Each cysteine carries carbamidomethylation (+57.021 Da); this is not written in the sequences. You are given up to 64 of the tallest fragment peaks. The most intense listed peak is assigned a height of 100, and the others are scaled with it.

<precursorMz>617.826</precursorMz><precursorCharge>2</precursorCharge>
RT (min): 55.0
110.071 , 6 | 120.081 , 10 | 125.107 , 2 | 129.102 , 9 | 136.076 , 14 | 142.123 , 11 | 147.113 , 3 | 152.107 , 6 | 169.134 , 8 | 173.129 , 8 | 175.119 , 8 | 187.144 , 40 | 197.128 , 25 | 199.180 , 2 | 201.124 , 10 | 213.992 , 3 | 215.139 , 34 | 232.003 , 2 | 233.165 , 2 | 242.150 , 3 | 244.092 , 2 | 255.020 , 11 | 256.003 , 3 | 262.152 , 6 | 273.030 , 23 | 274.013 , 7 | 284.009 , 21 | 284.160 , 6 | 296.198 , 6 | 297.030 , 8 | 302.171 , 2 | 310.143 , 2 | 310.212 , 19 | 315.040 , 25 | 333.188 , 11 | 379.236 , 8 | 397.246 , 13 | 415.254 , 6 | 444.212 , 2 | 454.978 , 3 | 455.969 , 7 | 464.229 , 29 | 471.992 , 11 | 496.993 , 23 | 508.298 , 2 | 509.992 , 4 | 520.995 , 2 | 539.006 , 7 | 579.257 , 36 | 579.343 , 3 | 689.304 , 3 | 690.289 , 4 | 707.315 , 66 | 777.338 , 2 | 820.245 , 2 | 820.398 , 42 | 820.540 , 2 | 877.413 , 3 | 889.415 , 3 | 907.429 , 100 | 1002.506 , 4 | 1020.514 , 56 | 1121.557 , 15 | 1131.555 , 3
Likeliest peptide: LTLSLQDMASR
Match probability: 0.99
Modifications: none
Chemical formula: C51H91N15O18S
Monoisotopic mass: 1233.6387 Da
Bond coverage: 10 of 10
Species: Homo sapiens
Measured neutral mass: 1233.637 Da
Residues the ladder does not order: none
Marked peaks:
110.071 , 6 none | 120.081 , 10 none | 125.107 , 2 none | 129.102 , 9 none | 136.076 , 14 none | 142.123 , 11 none | 147.113 , 3 none | 152.107 , 6 none | 169.134 , 8 none | 173.129 , 8 int LS-CO | 175.119 , 8 y(1)+ | 187.144 , 40 a(2)+ | 197.128 , 25 b(2)-H2O+ | 199.180 , 2 none | 201.124 , 10 int LS | 213.992 , 3 none | 215.139 , 34 b(2)+ | 232.003 , 2 none | 233.165 , 2 none | 242.150 , 3 int LQ | 244.092 , 2 int QD | 255.020 , 11 none | 256.003 , 3 none | 262.152 , 6 y(2)+ | 273.030 , 23 none | 274.013 , 7 none | 284.009 , 21 none | 284.160 , 6 int TLS-H2O | 296.198 , 6 none | 297.030 , 8 none | 302.171 , 2 int TLS | 310.143 , 2 none | 310.212 , 19 b(3)-H2O+ | 315.040 , 25 none | 333.188 , 11 y(3)+ | 379.236 , 8 none | 397.246 , 13 b(4)-H2O+ | 415.254 , 6 b(4)+ | 444.212 , 2 int SLQD | 454.978 , 3 none | 455.969 , 7 none | 464.229 , 29 y(4)+ | 471.992 , 11 none | 496.993 , 23 none | 508.298 , 2 none | 509.992 , 4 none | 520.995 , 2 none | 539.006 , 7 none | 579.257 , 36 y(5)+ | 579.343 , 3 none | 689.304 , 3 y(6)-H2O+ | 690.289 , 4 y(6)-NH3+ | 707.315 , 66 y(6)+ | 777.338 , 2 none | 820.245 , 2 none | 820.398 , 42 y(7)+ | 820.540 , 2 none | 877.413 , 3 none | 889.415 , 3 y(8)-H2O+ | 907.429 , 100 y(8)+ | 1002.506 , 4 y(9)-H2O+ | 1020.514 , 56 y(9)+ | 1121.557 , 15 y(10)+ | 1131.555 , 3 none

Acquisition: Sample: Homo sapiens. Fragment ions were generated by HCD.